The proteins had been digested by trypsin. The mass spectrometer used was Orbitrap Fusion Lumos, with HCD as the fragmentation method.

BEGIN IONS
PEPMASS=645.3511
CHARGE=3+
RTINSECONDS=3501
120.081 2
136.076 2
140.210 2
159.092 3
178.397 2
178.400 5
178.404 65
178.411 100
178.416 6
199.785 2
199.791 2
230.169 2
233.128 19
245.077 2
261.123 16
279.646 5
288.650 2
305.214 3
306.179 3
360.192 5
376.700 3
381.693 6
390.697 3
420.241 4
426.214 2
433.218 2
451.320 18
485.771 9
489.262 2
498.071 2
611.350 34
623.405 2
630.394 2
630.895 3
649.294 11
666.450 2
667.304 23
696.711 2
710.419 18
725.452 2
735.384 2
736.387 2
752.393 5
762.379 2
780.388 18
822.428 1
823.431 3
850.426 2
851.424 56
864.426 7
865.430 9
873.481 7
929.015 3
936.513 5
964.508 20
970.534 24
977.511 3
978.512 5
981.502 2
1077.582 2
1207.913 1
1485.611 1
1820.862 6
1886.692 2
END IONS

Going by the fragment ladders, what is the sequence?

The precursor's neutral mass is 1933.031 Da, given m/z 645.3511 and charge 3+.

y series, reading in from the C-terminus, initial value water plus a proton (19.018):
y1 451.320: +432.302 = K(+304.21)
y2 611.350: +160.030 = C(+57.02)
y3 710.419: +99.069 = V
y4 873.481: +163.062 = Y
y5 970.534: +97.053 = P
What remains between the final y ion and the whole peptide (MH+)? 963.50 = residues left unassigned

With a proton (1.007) as the starting point, the b ladder from the N-terminus reads:
b1 420.241: +419.234 = D with the terminal +304.21
b3 667.304: +247.063 = a gap, perhaps C(+57.02) + S
b4 780.388: +113.084 = L/I
b5 851.424: +71.036 = A
b6 964.508: +113.084 = L/I

These steps get as far as [+304.2071]-D(247.063 Da)LALPYVC[+57.0215]K[+304.2071], leaving the gaps open. Leu and Ile weigh the same, so both are written L.

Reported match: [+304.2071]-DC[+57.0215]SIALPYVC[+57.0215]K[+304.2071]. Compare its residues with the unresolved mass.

Gap 247.063 -> C[+57.0215]S (247.063)
Total: 1933.030 Da calculated, 1933.031 Da from the precursor.

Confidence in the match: very strong
Assignments:
m/z 851.424: b5
m/z 611.350: y2
m/z 970.534: y5
m/z 667.304: b3
m/z 964.508: b6
m/z 233.128: internal PY-CO
m/z 710.419: y3
m/z 780.388: b4
m/z 451.320: y1
m/z 261.123: internal PY
m/z 649.294: b3-H2O
m/z 485.771: y5++
m/z 873.481: y4
m/z 360.192: internal PYV
m/z 752.393: a4
m/z 936.513: a6
m/z 420.241: b1
m/z 306.179: y2++
m/z 305.214: whole tag
m/z 823.431: a5
m/z 762.379: b4-H2O
m/z 136.076: imm(Y)